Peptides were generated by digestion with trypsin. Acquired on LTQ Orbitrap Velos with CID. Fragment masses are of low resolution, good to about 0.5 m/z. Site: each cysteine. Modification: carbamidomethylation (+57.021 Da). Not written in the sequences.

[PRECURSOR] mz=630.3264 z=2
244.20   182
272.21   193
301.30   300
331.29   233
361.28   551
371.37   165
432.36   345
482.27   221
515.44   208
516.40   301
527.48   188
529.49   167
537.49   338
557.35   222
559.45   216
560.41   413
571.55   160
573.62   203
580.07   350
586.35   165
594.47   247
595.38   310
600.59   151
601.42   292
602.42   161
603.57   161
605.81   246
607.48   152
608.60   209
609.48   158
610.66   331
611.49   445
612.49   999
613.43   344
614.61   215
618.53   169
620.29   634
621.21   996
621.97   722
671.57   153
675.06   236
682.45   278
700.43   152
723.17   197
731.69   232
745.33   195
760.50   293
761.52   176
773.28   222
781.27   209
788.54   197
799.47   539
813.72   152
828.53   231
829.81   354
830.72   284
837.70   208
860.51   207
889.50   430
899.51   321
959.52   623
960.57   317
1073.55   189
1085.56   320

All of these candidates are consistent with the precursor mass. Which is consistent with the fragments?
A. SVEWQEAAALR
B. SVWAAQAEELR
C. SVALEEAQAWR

SVALEEAQAWR, choice C.

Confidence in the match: confident
Identified fragments: precursor-H2O 2+ (621.21); y2 (361.28); y7 (889.50); y4 (560.41); y3 (432.36); y9 2+ (537.49); b9 (899.51); b10 (1085.56); y6 (760.50); a6 (601.42); b7-H2O (682.45); b8 (828.53); b5-H2O (482.27); y9 (1073.55); y6 iso1 (761.52); b4 (371.37); b7 (700.43)